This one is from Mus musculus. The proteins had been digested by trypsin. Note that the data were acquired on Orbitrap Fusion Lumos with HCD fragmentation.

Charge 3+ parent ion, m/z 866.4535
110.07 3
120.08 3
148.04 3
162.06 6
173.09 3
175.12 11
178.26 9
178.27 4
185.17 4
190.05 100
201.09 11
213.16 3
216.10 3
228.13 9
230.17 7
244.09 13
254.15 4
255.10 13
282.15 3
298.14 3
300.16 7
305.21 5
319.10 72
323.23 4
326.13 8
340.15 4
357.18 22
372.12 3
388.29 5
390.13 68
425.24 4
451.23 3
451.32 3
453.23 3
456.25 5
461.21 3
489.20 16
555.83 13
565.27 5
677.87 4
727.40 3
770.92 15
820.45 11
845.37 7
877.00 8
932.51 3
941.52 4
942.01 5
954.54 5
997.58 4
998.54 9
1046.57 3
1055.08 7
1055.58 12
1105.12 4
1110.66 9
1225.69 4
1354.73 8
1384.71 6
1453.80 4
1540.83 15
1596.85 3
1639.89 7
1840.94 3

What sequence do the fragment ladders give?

In neutral form, the 3+ precursor at m/z 866.4535 has a mass of 2596.339 Da.

y ladder (C-terminus first), start = water + proton (19.018):
y1 175.12: +156.10 = R
y3 451.23: +276.11 = perhaps E + F (order unknown)
y4 565.27: +114.04 = N
y5 997.58: +432.31 = K(+304.21)
y6 1110.66: +113.08 = L/I
y7 1225.69: +115.03 = D
y8 1354.73: +129.04 = E
y9 1453.80: +99.07 = V
y10 1540.83: +87.03 = S
y11 1639.89: +99.06 = V
From: last y ion; to: whole peptide (MH+); difference: 957.46 = a gap of unknown composition

The b-ion series, read from the N-terminus, with a start of 1.007 (one proton):
b1 190.05: +189.04 = M(+15.99) with the terminal +42.01
b2 319.10: +129.05 = E
b3 390.13: +71.03 = A
b4 489.20: +99.07 = V
b? 845.37: +356.17 = a gap of unknown composition

Joining the ladders at b 845.37 and y 1639.89: 113.09 = L/I

That gives [+42.0106]-M[+15.9949]EAV[356.17]LVSVEDLK[+304.2071]N[276.11]R; these steps do not settle the rest. L stands for leucine or isoleucine, which have the same mass.

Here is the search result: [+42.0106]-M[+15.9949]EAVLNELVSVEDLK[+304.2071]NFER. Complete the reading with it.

The gap of 356.17 is LNE, calculated 356.170.
The gap of 276.11 is FE, calculated 276.111.
Whole peptide: calculated 2596.338 Da, measured 2596.339.

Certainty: high
Matched peaks: 190.05 b_1, 319.10 b_2, 390.13 b_3, 357.18 int LNE, 489.20 b_4, 770.92 y_10^2, 1540.83 y_10, 244.09 int NE, 255.10 b_2-CH4SO, 555.83 y_6^2, 1055.58 y_15^2 13C, 201.09 int EA, 175.12 y_1, 820.45 y_11^2, 1110.66 y_6, 228.13 int LN, 998.54 y_14^2, 326.13 b_3-CH4SO, 877.00 y_12^2, 1354.73 y_8, 300.16 int EAV, 845.37 b_7, 1055.08 y_15^2, 1639.89 y_11, 162.06 a_1, 942.01 y_13^2 13C, 456.25 int VLNE, 565.27 y_4, 305.21 intact tag, 1453.80 y_9, 185.17 int VL-CO, 677.87 y_8^2, 941.52 y_13^2, 1225.69 y_7, 997.58 y_5, 173.09 int EA-CO, 1046.57 y_15-NH3^2, 372.12 b_3-H2O, 216.10 int NE-CO, 727.40 y_9^2, 451.23 y_3, 120.08 immonium F, 932.51 y_13-H2O^2, 461.21 a_4, 282.15 int EAV-H2O, 213.16 int VL